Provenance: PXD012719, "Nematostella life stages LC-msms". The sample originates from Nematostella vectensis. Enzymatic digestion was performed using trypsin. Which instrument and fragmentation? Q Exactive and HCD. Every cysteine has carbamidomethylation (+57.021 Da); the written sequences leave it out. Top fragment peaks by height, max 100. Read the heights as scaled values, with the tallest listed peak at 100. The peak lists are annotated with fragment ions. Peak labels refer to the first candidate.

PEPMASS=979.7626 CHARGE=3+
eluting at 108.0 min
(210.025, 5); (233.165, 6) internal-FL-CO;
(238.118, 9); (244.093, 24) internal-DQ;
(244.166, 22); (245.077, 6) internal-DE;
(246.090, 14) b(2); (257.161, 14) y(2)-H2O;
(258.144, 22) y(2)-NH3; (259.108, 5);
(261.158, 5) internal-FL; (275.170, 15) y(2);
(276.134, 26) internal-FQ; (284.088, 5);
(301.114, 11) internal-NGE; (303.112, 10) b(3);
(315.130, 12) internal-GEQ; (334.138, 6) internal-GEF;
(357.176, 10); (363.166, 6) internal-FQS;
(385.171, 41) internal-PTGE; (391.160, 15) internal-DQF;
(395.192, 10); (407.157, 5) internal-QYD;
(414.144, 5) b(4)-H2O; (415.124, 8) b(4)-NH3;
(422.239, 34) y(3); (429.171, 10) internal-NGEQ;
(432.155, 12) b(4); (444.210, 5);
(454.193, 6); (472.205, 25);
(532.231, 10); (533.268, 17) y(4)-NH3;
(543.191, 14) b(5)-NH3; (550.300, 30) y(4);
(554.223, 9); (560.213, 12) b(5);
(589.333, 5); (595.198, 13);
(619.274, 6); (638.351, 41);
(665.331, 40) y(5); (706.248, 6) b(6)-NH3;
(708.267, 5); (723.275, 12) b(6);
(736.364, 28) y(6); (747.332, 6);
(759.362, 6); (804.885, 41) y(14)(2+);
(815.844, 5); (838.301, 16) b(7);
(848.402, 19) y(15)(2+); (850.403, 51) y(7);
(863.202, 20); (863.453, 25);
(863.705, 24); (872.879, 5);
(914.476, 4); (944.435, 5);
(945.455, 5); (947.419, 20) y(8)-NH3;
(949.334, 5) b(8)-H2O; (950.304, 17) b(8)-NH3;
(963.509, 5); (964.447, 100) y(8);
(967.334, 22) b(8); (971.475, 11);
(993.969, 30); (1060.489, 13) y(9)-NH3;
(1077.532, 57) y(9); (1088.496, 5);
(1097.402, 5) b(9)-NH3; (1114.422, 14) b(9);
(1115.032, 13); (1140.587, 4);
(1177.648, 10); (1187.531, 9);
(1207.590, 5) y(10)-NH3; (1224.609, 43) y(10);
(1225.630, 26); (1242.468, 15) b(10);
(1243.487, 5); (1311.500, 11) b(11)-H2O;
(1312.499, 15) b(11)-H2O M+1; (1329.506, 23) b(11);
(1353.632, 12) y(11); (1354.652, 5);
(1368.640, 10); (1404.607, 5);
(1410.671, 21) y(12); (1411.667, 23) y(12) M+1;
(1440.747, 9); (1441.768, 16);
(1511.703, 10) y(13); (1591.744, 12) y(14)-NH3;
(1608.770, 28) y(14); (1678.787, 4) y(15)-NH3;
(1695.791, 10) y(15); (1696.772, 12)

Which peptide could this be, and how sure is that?
MNGEQYDEFQSPTGEFLNNADQFQK (confident)

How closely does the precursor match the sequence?
Taking 979.7592 as the calculated m/z, the error equals +3.4 ppm.

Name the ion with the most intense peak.
Assignment for m/z 964.447: y(8), i.e. the last 8 residues (NNADQFQK), charge 1+.

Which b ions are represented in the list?
b2, b3, b4, b5, b6, b7, b8, b9, b10 and b11.